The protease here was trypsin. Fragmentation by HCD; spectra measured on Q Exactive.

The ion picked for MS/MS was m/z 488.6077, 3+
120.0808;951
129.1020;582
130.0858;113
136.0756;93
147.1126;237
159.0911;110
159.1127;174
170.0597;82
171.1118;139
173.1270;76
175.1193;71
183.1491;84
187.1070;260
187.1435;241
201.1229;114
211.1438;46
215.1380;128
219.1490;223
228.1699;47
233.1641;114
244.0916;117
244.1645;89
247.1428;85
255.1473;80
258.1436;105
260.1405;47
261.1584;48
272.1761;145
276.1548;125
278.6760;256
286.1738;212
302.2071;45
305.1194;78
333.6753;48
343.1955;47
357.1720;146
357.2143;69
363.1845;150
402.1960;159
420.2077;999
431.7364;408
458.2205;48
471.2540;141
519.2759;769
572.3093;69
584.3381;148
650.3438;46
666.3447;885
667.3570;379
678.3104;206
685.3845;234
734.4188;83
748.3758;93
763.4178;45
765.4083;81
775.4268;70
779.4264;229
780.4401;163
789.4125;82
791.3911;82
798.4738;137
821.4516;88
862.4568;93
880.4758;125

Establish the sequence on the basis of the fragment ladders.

Precursor m/z 488.6077, charge 3+, neutral mass 1462.801 Da.

Here is the y series, read from the C-terminus and starting from water plus a proton (19.018):
y1 147.1126: +128.0948 = K
y2 276.1548: +129.0422 = E
y3 363.1845: +87.0297 = S
y4 420.2077: +57.0232 = G
y5 519.2759: +99.0682 = V
y6 666.3447: +147.0688 = F
y7 779.4264: +113.0817 = L/I
y8 880.4758: +101.0494 = T
Delta (MH+ - last y): 583.33 = a gap that this step does not resolve

b fragments, read from the N-terminus, starting with one proton (1.007):
b2 228.1699: +227.1626 = a gap consistent with K + V
b4 471.2540: +243.0841 = a gap consistent with D + Q, or E + N, or G + W
b5 584.3381: +113.0841 = L/I
b6 685.3845: +101.0464 = T
b7 798.4738: +113.0893 = L/I

These steps get as far as (227.1626 Da)(243.0841 Da)LTLFVGSEK, leaving the gaps open. Any L could be I.

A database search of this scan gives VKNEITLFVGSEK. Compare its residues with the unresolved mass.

227.1626 Da is VK, whose residues add up to 227.163.
243.0841 Da is NE, whose residues add up to 243.086.
Calculated mass 1462.803 Da; observed 1462.801 Da.

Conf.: confident, 99%
Peaks accounted for:
420.21  y4
120.08  immonium F
666.34  y6
519.28  y5
129.10  y1-H2O
431.74  y8-H2O^2+
187.14  int. IT-CO
147.11  y1
685.38  b6
779.43  y7
219.15  int. FV-CO
402.20  y4-H2O
363.18  y3
584.34  b5
471.25  b4
798.47  b7
215.14  int. IT
276.15  y2
880.48  y8
244.09  int. NE
233.16  int. LF-CO
130.09  y1-NH3
258.14  y2-H2O
862.46  y8-H2O
247.14  int. FV
333.68  y6^2+
458.22  int. NEIT
261.16  int. LF
228.17  b2
343.20  b6^2+
260.14  y5^2+
211.14  b2-NH3
650.34  b12-H2O^2+